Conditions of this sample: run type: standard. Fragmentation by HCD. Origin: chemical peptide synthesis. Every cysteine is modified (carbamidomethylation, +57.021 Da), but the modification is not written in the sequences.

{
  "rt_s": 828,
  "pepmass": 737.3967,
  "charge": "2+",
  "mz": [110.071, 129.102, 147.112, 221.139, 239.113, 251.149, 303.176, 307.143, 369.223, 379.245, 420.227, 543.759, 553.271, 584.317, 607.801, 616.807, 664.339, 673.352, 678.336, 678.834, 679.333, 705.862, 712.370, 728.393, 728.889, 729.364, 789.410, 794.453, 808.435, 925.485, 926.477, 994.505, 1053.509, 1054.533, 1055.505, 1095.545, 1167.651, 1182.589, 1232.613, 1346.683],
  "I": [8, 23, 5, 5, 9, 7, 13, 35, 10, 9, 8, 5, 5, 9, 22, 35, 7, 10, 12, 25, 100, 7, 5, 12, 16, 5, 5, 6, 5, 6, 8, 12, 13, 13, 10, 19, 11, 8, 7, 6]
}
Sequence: KIHTGEKPYICK
Match confidence: 99%
Modifications: only the fixed ones; Elemental formula: C66H108N18O18S; Calculated monoisotopic mass: 1472.7810 Da; Mass error: -1.4 ppm; Intensity explained: 50%; Precursor neutral mass: 1472.779 Da; Residues the ladder does not order: G5-E6, P8-Y9
What each peak is: 307.143 y2; 616.807 y10++; 129.102 y1-H2O; 607.801 y10-H2O++; 1095.545 y9; 728.889 parent-NH3++; 994.505 y8; 728.393 parent-H2O++; 1167.651 b10; 673.352 y11++; 379.245 b3; 239.113 internal HT; 110.071 imm H; 420.227 y3; 251.149 internal IH; 1232.613 y10; 664.339 b11++; 794.453 b7; 808.435 y6; 147.112 y1